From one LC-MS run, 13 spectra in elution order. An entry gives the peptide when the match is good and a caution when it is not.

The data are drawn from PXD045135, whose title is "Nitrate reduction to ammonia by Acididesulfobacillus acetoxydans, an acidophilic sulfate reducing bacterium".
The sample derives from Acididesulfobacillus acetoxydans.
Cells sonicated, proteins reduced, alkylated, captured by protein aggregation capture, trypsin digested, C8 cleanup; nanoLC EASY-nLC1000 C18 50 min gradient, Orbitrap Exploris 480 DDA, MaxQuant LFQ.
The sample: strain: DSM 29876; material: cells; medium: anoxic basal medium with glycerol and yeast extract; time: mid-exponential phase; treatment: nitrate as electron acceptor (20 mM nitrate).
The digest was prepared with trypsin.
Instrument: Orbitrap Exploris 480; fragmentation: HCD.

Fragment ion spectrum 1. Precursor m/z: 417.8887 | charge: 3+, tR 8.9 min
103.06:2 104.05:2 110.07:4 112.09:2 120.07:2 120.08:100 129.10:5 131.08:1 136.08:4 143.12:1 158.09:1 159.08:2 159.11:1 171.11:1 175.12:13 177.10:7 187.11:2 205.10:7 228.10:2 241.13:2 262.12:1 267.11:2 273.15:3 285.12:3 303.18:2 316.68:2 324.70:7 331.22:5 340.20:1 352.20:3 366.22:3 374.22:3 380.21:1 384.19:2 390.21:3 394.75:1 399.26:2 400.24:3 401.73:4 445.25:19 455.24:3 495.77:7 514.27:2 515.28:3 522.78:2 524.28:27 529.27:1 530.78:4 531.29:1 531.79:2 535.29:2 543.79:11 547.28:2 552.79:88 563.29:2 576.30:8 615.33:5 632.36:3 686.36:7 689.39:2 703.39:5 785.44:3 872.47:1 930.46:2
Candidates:
1) FGGTSVATAERR	almost certain
Chemical formula: C52H86N18O18
Calculated mass: 1250.6367 Da
Explained peaks: 112.09 = immonium R-NH3, 120.08 = immonium F, 131.08 = int GT-CO, 143.12 = int VA-CO, 158.09 = y1-NH3+, 159.08 = int GT, 159.11 = int SV-CO, 171.11 = int VA, 175.12 = y1+, 177.10 = a2+, 187.11 = int SV, 205.10 = b2+, 262.12 = b3+, 316.68 = y5++, 331.22 = y2+, 352.20 = y6++, 401.73 = y7++, 445.25 = y8++, 495.77 = y9++, 514.27 = y4-NH3+, 515.28 = y10-H2O++, 524.28 = y10++, 543.79 = y11-H2O++, 552.79 = y11++, 615.33 = y5-NH3+, 632.36 = y5+, 686.36 = y6-NH3+, 703.39 = y6+, 785.44 = y7-NH3+, 872.47 = y8-NH3+
Likely interfering peptide: RDKYLMAQAR, 3+, precursor 417.89. Ions: 374.22 = y3+, 400.24 = b3+, 563.29 = b4+, 576.30 = y5+

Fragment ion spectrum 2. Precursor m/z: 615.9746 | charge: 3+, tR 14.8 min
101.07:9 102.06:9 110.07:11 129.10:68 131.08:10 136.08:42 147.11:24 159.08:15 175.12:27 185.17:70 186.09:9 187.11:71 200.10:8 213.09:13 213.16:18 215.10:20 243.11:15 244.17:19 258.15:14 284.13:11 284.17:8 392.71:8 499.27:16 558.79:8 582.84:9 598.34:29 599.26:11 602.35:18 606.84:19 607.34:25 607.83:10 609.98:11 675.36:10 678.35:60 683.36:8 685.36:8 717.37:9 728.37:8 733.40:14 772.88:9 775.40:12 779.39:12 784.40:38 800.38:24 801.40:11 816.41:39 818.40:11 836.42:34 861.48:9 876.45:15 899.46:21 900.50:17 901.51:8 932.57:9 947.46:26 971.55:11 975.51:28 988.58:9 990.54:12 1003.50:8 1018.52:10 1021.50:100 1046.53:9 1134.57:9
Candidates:
1) DVAQEKEVYGEVSQHK	almost certain
Chemical formula: C79H124N22O29
Calculated mass: 1844.8905 Da
Explained peaks: 101.07 = immonium Q, 102.06 = immonium E, 110.07 = immonium H, 129.10 = y1-H2O+, 136.08 = immonium Y, 147.11 = y1+, 187.11 = a2+, 215.10 = b2+, 258.15 = a3+, 284.17 = y2+, 392.71 = y7++, 499.27 = y4+, 598.34 = y5+, 772.88 = b14-H2O++, 784.40 = y7+, 800.38 = b7+, 816.41 = y14++, 899.46 = b8+, 947.46 = y8+, 1046.53 = y9+

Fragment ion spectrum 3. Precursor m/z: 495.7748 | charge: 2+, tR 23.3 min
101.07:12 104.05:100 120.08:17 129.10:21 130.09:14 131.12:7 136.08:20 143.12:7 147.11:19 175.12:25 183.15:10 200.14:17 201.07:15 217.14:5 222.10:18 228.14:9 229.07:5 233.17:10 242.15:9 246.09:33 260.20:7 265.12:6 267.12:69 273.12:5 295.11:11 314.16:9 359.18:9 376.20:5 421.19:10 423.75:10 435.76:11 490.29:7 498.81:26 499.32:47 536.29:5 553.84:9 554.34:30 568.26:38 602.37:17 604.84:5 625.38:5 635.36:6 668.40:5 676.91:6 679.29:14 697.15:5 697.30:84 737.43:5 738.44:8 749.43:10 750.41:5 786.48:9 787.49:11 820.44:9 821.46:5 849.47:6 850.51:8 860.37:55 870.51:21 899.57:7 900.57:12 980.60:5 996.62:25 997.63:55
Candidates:
1) GIGQVVFDR	highly likely
Chemical formula: C44H71N13O13
Calculated mass: 989.5294 Da
Explained peaks: 101.07 = immonium Q, 120.08 = immonium F, 143.12 = a2+, 175.12 = y1+, 200.14 = a3+, 228.14 = b3+, 273.12 = y2-NH3+, 536.29 = y4+, 554.34 = b6+, 635.36 = y5+, 820.44 = y7+
Likely interfering peptide: MYEFMDR, 2+, precursor 496.21. Ions: 295.11 = b2+, 421.19 = y3+, 568.26 = y4+, 697.30 = y5+, 860.37 = y6+

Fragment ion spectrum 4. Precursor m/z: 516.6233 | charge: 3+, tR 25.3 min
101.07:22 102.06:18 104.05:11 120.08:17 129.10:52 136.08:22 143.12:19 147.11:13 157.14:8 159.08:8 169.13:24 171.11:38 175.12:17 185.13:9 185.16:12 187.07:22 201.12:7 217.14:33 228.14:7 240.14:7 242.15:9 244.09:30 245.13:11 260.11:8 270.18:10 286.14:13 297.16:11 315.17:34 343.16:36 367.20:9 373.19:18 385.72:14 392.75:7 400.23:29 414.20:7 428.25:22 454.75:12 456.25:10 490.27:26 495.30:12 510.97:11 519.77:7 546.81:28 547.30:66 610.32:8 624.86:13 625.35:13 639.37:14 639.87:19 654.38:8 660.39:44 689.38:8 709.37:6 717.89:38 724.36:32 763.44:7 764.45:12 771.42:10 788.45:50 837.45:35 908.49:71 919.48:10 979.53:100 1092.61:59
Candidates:
1) IGEGVIAALNDKGYK	almost certain
Chemical formula: C69H114N18O22
Calculated mass: 1546.8355 Da
Explained peaks: 102.06 = immonium E, 129.10 = y1-H2O+, 136.08 = immonium Y, 143.12 = a2+, 147.11 = y1+, 157.14 = int IA-CO, 159.08 = int GE-CO, 171.11 = b2+, 185.13 = int IA, 187.07 = int GE, 228.14 = int LN, 244.09 = int GEG, 270.18 = int GVI, 286.14 = int EGV, 343.16 = int LND, 367.20 = y3+, 414.20 = int ALND, 428.25 = a5+, 454.75 = y8++, 456.25 = b5+, 490.27 = y9++, 495.30 = y4+, 546.81 = y10++, 610.32 = y5+, 624.86 = y12++, 625.35 = y12++ 13C, 689.38 = y13++, 709.37 = y14-NH3++, 717.89 = y14++, 724.36 = y6+, 837.45 = y7+, 908.49 = y8+, 979.53 = y9+, 1092.61 = y10+
Likely interfering peptide: LMQIFPQR, 2+, precursor 516.79. Ions: 175.12 = y1+, 245.13 = b2+, 373.19 = b3+, 400.23 = y3+, 547.30 = y4+, 660.39 = y5+, 788.45 = y6+, 919.48 = y7+

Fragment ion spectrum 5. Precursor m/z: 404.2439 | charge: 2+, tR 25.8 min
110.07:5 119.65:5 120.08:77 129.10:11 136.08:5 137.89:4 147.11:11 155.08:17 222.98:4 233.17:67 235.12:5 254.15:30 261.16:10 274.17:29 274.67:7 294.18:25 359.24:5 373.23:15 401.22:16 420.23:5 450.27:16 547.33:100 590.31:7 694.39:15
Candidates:
1) IFPGVFK	almost certain
Chemical formula: C42H62N8O8
Calculated mass: 806.4691 Da
Explained peaks: 120.08 = immonium F, 129.10 = y1-H2O+, 147.11 = y1+, 155.08 = int PG, 233.17 = a2+, 254.15 = int PGV, 261.16 = b2+, 274.17 = y5++, 294.18 = y2+, 401.22 = int FPGV, 450.27 = y4+, 547.33 = y5+, 694.39 = y6+

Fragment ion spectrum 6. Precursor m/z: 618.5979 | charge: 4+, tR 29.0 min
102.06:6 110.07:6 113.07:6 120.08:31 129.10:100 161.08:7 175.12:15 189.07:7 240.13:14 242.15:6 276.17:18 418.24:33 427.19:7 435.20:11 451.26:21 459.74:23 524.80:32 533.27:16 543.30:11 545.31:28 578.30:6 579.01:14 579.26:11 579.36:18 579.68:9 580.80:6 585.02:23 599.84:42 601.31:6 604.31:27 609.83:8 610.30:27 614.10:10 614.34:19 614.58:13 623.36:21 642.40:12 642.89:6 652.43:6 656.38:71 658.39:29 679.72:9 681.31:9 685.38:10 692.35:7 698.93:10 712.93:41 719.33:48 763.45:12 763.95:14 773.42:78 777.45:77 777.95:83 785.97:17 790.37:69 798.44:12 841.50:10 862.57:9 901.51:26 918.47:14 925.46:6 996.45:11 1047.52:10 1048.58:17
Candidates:
1) RYDVQRVPALILEKADADSGVR	highly likely
Chemical formula: C107H179N33O34
Calculated mass: 2470.3292 Da
Explained peaks: 102.06 = immonium E, 175.12 = y1+, 418.24 = y4+, 435.20 = b3+, 459.74 = y9++, 533.27 = y5+, 543.30 = b9++, 580.80 = y11++, 585.02 = b15+++, 599.84 = b10++, 604.31 = y6+, 614.10 = precursor-H2O++++, 614.34 = precursor-NH3++++, 623.36 = b16+++, 656.38 = b11++, 679.72 = y19+++, 685.38 = b18+++, 712.93 = b12++, 719.33 = y7+, 777.45 = b13++, 777.95 = b13++ 13C, 790.37 = y8+, 841.50 = b14++, 918.47 = y9+, 1047.52 = y10+

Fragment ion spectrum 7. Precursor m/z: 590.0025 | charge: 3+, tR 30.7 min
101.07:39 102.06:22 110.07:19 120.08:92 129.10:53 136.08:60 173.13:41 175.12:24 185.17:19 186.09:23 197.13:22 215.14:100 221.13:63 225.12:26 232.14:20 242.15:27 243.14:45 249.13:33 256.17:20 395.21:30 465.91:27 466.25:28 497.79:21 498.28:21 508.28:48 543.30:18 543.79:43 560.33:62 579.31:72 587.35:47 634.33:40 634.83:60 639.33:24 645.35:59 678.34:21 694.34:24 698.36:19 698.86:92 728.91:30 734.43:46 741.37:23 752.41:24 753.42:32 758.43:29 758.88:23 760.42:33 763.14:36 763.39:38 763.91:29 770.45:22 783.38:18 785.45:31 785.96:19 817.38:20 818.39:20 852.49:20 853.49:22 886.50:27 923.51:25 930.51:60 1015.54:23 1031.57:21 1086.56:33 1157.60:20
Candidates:
1) KQFGVPLTYFGAIQAK	highly likely
Chemical formula: C85H130N20O21
Calculated mass: 1766.9719 Da
Explained peaks: 101.07 = immonium Q, 120.08 = immonium F, 129.10 = y1-H2O+, 136.08 = immonium Y, 543.30 = b5-NH3+, 560.33 = b5+, 587.35 = y6+, 734.43 = y7+, 753.42 = b7-NH3+, 770.45 = b7+, 853.49 = b8-H2O+

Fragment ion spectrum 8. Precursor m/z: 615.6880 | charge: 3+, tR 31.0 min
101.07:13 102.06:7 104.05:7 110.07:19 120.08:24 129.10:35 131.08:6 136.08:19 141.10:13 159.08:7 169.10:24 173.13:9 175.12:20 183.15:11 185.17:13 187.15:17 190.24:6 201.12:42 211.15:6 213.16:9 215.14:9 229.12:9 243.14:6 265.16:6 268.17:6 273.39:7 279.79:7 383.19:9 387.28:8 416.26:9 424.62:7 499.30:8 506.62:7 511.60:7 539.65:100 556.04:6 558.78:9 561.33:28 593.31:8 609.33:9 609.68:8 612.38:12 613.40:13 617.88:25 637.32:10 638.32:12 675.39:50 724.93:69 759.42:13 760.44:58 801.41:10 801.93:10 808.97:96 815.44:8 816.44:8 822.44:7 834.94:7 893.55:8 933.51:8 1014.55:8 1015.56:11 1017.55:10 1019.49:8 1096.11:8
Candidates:
1) EVPAVDLGAHVIREAIR	highly likely
Chemical formula: C81H137N25O24
Calculated mass: 1844.0268 Da
Explained peaks: 102.06 = a1+, 110.07 = immonium H, 141.10 = int PA-CO, 169.10 = int PA, 175.12 = y1+, 185.17 = int VI-CO, 201.12 = a2+, 213.16 = int VI, 229.12 = b2+, 268.17 = int VPA, 383.19 = int PAVD, 539.65 = y15+++, 561.33 = y10++, 609.68 = precursor-H2O+++, 617.88 = y11++, 675.39 = y12++, 724.93 = y13++, 760.44 = y14++, 808.97 = y15++

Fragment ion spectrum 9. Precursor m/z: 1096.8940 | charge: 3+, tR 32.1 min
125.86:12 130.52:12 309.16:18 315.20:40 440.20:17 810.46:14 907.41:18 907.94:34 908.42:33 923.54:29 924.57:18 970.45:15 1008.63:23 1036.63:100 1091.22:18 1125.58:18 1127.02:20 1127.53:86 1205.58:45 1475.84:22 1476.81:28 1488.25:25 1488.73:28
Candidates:
1) RIVPAWSILPPNMPGYQENPSGYKYDPAK	about even
Explained peaks: 315.20 = y3+, 440.20 = int PPNM, 810.46 = b7+, 907.41 = y16++, 923.54 = b8+, 1008.63 = a9+, 1036.63 = b9+, 1091.22 = precursor-NH3+++, 1127.02 = y20++, 1475.84 = b13+

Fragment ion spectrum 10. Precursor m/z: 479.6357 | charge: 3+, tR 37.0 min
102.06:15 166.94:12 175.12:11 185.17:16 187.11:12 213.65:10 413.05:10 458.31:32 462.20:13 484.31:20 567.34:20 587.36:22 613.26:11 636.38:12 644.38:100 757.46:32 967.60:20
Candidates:
1) VLSVAPLLGEAIVR	almost certain
Chemical formula: C66H117N17O18
Calculated mass: 1435.8762 Da
Explained peaks: 102.06 = immonium E, 175.12 = y1+, 185.17 = a2+, 187.11 = int SV, 458.31 = y4+, 484.31 = y9++, 587.36 = y5+, 644.38 = y6+, 757.46 = y7+, 967.60 = y9+

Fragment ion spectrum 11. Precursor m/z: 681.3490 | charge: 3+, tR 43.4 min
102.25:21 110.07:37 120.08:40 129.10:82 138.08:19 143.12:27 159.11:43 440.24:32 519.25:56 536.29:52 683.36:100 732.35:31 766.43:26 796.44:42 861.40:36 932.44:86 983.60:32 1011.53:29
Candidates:
1) HDVLAFLTNVAENVGDEAK	highly likely
Chemical formula: C89H140N24O31
Calculated mass: 2041.0116 Da
Explained peaks: 110.07 = immonium H, 120.08 = immonium F, 129.10 = y1-H2O+, 440.24 = b8-H2O++, 519.25 = y5+, 536.29 = b5+, 683.36 = b6+, 732.35 = y7+, 796.44 = b7+, 861.40 = y8+, 932.44 = y9+, 1011.53 = b9+

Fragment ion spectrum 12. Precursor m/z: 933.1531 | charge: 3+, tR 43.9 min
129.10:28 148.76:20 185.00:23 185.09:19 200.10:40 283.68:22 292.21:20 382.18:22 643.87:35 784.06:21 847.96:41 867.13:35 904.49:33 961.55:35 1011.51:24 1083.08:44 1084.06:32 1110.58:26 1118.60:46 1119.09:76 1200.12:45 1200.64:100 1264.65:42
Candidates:
1) AGAAQYADELLGHVDARLQDSLQSLR	highly likely
Chemical formula: C119H193N37O41
Calculated mass: 2796.4155 Da
Explained peaks: 200.10 = b3+, 382.18 = b5-NH3+, 643.87 = y11++, 847.96 = y15++, 904.49 = y16++, 1083.08 = y19++, 1118.60 = y20++, 1119.09 = y20++ 13C, 1200.12 = y21++

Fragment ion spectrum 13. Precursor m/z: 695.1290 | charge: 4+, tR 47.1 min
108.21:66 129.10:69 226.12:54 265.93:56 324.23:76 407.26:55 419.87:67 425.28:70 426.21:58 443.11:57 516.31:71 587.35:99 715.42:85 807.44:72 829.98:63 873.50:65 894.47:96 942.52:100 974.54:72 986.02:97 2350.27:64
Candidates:
1) HIDLNTLSPEEIAKEITSAQAVLER	highly likely
Chemical formula: C120H201N33O42
Calculated mass: 2776.4607 Da
Explained peaks: 516.31 = y4+, 587.35 = y5+, 715.42 = y6+, 807.44 = b7+, 873.50 = y8+, 894.47 = b8+, 942.52 = y17++, 974.54 = y9+, 986.02 = y18++